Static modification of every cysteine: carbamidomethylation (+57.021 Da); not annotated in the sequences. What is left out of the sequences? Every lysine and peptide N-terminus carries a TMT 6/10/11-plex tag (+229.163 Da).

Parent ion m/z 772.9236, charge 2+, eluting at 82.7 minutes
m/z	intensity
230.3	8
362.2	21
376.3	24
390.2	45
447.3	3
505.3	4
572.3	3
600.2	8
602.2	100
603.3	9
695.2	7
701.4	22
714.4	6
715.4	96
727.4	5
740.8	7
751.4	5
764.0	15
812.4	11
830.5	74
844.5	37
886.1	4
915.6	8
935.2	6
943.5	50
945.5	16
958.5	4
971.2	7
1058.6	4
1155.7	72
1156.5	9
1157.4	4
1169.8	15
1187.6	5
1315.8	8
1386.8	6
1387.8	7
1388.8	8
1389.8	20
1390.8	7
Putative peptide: CPIDEVPEK
Match confidence: 99%
Modified residues: only the fixed ones
Formula: C62[13C]8H115N13[15N]2O21S
Error: +0.3 ppm
Intensity explained: 82%
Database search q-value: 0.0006
Order not fixed by the main ion series: none
Annotation:
602.2,y3
715.4,b4
830.5,y5
1155.7,y8
943.5,b6
390.2,b1
844.5,b5
376.3,y1
701.4,y4
362.2,a1
945.5,y6
764.0,p-H2O++
1169.8,b8
1156.5,y8 13C
603.3,y3 13C
600.2,b3
915.6,a6
505.3,y2
1058.6,y7
572.3,a3

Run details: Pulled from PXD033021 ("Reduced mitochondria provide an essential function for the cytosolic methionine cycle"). The biological source of the sample is Paratrimastix pyriformis. Conditions of this sample: material: cells; tmt channels: differential centrifugation subcellular fractions (LOPIT). Protein digestion was performed with trypsin. Peptides were fragmented with CID and the spectra were recorded on Orbitrap Fusion. Expect fragment mass errors of up to 0.5 m/z.